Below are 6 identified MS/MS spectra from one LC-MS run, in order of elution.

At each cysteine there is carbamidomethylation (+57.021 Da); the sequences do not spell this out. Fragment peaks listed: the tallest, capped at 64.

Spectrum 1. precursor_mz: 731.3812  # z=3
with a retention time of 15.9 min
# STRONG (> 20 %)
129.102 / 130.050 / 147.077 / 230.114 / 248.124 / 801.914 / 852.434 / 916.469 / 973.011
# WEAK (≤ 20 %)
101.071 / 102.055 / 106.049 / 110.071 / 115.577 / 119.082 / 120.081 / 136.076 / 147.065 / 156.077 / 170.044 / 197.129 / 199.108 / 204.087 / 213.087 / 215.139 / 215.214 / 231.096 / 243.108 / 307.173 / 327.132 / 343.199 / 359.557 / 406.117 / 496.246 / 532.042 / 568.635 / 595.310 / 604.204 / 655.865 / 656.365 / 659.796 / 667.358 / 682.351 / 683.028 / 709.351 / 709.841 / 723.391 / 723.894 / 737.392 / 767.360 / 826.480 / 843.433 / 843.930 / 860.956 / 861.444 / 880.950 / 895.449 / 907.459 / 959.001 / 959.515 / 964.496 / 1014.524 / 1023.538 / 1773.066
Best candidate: IAKNRKDIENQYETQITQ
Certainty: highly likely
Elemental formula: C93H154N28O33 | Precursor neutral mass: 2191.122 Da
Annotated peaks: y2 at 248.12 | y1 at 147.08 | b15++ at 916.47 | y1-NH3 at 130.05 | b13++ at 801.91 | b16++ at 973.01 | b14++ at 852.43 | y2-H2O at 230.11 | b14-NH3++ at 843.93 | b15-H2O++ at 907.46 | b16-NH3++ at 964.50 | y2-NH3 at 231.10 | b14-H2O++ at 843.43 | b12++ at 737.39 | b17++ at 1023.54 | b11++ M+1 at 656.37 | Q immonium at 101.07 | b17-H2O++ at 1014.52 | b11++ at 655.87 | Y immonium at 136.08 | b7 at 826.48 | int(IT) at 215.14 | y3-H2O at 343.20 | int(NQ) at 243.11 | int(IT-H2O) at 197.13 | E immonium at 102.06

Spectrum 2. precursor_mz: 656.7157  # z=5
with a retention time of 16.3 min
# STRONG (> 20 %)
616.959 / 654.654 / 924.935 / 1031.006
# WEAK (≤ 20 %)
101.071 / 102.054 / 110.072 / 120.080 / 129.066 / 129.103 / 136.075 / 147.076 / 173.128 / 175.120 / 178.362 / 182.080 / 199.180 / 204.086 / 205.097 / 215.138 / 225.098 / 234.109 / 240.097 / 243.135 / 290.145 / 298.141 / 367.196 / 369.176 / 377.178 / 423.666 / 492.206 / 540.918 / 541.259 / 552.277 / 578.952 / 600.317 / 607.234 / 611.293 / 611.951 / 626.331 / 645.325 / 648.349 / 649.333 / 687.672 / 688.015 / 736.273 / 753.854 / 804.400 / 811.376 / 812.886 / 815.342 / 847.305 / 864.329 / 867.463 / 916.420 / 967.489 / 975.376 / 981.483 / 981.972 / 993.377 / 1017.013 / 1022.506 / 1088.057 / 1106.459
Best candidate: SHEQKGRHQHGSHGGLDIVIIEQEDDSDR
Certainty: almost certain
Elemental formula: C134H211N47O50 | Precursor neutral mass: 3278.542 Da
Annotated peaks: b17+++ at 616.96 | b17++ at 924.94 | b18+++ at 654.65 | b19++ at 1031.01 | y6 at 736.27 | y5 at 607.23 | b18++ at 981.48 | y8 at 993.38 | y3 at 377.18 | y1 at 175.12 | y7 at 864.33 | H immonium at 110.07 | y4 at 492.21 | b2 at 225.10 | y7-NH3 at 847.31 | E immonium at 102.05 | y9 at 1106.46 | y8-H2O at 975.38 | y7-H2O++ at 423.67 | b19+++ at 687.67 | Q immonium at 101.07 | b13++ at 753.85 | int(IE-CO) at 215.14 | int(IE) at 243.14 | b19-NH3++ at 1022.51 | y2 at 290.15 | b17-NH3++ at 916.42 | b15+++ at 540.92

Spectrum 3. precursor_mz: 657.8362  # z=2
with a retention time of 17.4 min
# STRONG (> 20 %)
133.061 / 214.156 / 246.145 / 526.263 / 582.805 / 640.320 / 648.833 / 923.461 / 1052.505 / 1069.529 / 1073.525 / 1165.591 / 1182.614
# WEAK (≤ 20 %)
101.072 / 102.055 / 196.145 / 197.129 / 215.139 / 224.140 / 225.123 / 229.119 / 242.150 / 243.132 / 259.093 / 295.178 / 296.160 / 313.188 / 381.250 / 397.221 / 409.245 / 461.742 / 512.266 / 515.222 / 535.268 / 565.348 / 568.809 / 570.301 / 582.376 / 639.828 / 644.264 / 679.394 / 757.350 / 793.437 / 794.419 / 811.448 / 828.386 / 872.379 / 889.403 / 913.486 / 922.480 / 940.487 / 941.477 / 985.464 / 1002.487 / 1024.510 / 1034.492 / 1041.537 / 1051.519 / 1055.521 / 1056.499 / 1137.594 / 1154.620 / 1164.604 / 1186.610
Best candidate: QLAIRNDEELN
Certainty: almost certain
Elemental formula: C54H91N17O21 | Precursor neutral mass: 1313.658 Da
Annotated peaks: b9 at 1069.53 | y1 at 133.06 | b9-NH3 at 1052.51 | b9-H2O++ at 526.26 | y9 at 1073.53 | prec-H2O++ at 648.83 | a2 at 214.16 | y2 at 246.15 | b8-NH3 at 923.46 | b10 at 1182.61 | b10-NH3 at 1165.59 | b10-H2O++ at 582.81 | b9-H2O at 1051.52 | b2 at 242.15 | y9-NH3 at 1056.50 | b7-NH3 at 794.42 | b8 at 940.49 | y8 at 1002.49 | a9 at 1041.54 | y2-NH3 at 229.12 | E immonium at 102.06 | y7 at 889.40 | b9++ at 535.27 | b3 at 313.19 | b7-H2O++ at 397.22 | b8-H2O++ at 461.74 | b2-H2O at 224.14 | a10 at 1154.62 | b7 at 811.45 | b10-H2O at 1164.60 | b2-NH3 at 225.12 | y7-NH3 at 872.38 | y10 at 1186.61 | b3-H2O at 295.18 | b5-NH3 at 565.35 | int(RNDE) at 515.22 | b3-NH3 at 296.16 | y8-NH3 at 985.46 | a1 at 101.07 | y9-H2O at 1055.52 | b7-H2O at 793.44 | b8-H2O at 922.48 | b4-NH3 at 409.25 | b5 at 582.38 | int(EL-CO) at 215.14 | int(EL) at 243.13 | int(EE) at 259.09 | b6-NH3 at 679.39

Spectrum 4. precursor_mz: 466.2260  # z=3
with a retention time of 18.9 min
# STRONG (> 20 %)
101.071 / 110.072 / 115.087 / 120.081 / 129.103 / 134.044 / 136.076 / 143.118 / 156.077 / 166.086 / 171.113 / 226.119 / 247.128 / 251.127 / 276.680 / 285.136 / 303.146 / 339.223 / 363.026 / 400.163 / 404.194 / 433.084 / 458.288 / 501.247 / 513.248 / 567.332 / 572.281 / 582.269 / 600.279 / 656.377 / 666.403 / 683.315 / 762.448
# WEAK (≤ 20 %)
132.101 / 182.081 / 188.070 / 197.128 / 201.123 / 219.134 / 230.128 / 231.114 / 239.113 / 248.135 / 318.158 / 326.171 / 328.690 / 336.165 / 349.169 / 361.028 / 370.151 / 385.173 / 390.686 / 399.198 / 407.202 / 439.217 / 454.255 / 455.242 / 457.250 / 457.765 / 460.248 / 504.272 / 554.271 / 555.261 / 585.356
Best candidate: FHDISPQAPTHF
Certainty: almost certain
Elemental formula: C65H89N17O18 | Precursor neutral mass: 1395.656 Da
Annotated peaks: b5 at 600.28 | y2 at 303.15 | y4 at 501.25 | b2 at 285.14 | b5-H2O at 582.27 | H immonium at 110.07 | y5 at 572.28 | b3 at 400.16 | int(PQ) at 226.12 | F immonium at 120.08 | y4++ at 251.13 | b4 at 513.25 | y1 at 166.09 | y3 at 404.19 | Q immonium at 101.07 | y6-NH3 at 683.32 | y7-NH3++ at 390.69 | int(TH) at 239.11 | b6++ at 349.17 | int(PTH-H2O) at 318.16 | y5-H2O at 554.27 | int(PTH) at 336.17 | int(APTH) at 407.20 | y7++ at 399.20 | int(IS) at 201.12

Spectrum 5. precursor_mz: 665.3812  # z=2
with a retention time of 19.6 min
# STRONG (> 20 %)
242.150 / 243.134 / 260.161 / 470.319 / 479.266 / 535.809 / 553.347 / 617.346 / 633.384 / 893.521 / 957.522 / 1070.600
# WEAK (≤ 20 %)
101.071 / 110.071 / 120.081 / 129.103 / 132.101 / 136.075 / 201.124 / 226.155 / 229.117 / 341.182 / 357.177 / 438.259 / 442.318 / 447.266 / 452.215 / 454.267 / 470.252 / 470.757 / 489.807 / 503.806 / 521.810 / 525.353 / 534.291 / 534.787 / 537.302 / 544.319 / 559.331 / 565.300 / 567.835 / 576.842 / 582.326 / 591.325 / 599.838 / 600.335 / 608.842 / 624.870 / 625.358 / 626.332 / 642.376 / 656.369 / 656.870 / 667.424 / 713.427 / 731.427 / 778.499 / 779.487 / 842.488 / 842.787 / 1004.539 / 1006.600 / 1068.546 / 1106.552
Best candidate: RVTIM[Oxidation]PKDIQL
Certainty: almost certain
Elemental formula: C58H104N16O17S | Precursor neutral mass: 1328.748 Da
Annotated peaks: b5 at 617.35 | prec-CH4SO++ at 633.38 | b8++ at 479.27 | y2-H2O at 242.15 | b8 at 957.52 | y2-NH3 at 243.13 | b5-CH4SO at 553.35 | y2 at 260.16 | b8-CH4SO at 893.52 | b9++ at 535.81 | b9 at 1070.60 | b7 at 842.49 | prec-NH3++ at 656.87 | b10++ M+1 at 600.34 | int(PKDIQ) at 582.33 | y6 at 713.43 | b10++ at 599.84 | b7-CH4SO at 778.50 | b10-NH3++ at 591.33 | int(PKDI) at 454.27 | Q immonium at 101.07 | int(DIQ) at 357.18 | b8-NH3++ at 470.76 | y4-H2O at 470.25 | y1 at 132.10 | prec-H2O++ at 656.37 | int(PKD) at 341.18

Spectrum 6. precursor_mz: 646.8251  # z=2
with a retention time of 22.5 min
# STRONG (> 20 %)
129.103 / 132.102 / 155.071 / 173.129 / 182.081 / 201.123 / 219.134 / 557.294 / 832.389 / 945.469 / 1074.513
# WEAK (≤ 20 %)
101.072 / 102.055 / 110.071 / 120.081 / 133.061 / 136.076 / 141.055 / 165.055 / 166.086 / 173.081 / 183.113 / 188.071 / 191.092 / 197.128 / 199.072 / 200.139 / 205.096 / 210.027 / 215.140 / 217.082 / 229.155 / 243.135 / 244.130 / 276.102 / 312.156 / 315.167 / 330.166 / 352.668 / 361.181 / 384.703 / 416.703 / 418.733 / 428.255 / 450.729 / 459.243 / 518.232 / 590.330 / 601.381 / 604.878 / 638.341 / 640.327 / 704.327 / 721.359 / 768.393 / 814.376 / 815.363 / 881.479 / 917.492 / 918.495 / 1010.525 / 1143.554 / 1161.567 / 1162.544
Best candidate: KADLEM[Oxidation]QIESL
Certainty: almost certain
Elemental formula: C54H93N13O21S | Precursor neutral mass: 1291.636 Da
Annotated peaks: y2 at 219.13 | b7 at 832.39 | y1 at 132.10 | b8 at 945.47 | b9 at 1074.51 | y2-H2O at 201.12 | b5 at 557.29 | b6 at 704.33 | b6++ at 352.67 | E immonium at 102.06 | Q immonium at 101.07 | b7++ at 416.70 | y3-H2O at 330.17 | b7-CH4SO at 768.39 | b8-CH4SO at 881.48 | int(LE) at 243.14 | int(ES) at 217.08 | int(ES-H2O) at 199.07 | int(M[Oxidation]Q) at 276.10 | b4 at 428.26 | b10-H2O at 1143.55 | b7-H2O at 814.38 | int(LE-CO) at 215.14 | b6-CH4SO at 640.33 | b3 at 315.17 | b2 at 200.14 | int(LEM[Oxidation]Q) at 518.23 | b2-NH3 at 183.11 | b7-NH3 at 815.36 | b10 at 1161.57

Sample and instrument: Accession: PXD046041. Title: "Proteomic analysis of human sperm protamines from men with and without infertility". organism=Homo sapiens. Hypotonic sperm lysis, reduction/alkylation, HCl acid extraction and TCA precipitation of protamines; SDS-PAGE protamine 1/2 bands digested with trypsin, chymotrypsin or elastase; nanoLC C18 30 min gradient, Orbitrap Fusion Lumos data-dependent MS/MS. Conditions of this sample: material: sperm; extract: acid-extracted protamines, gel bands of protamine 1 and 2. The digesting enzyme was chymotrypsin. Spectrometer: Orbitrap Fusion Lumos.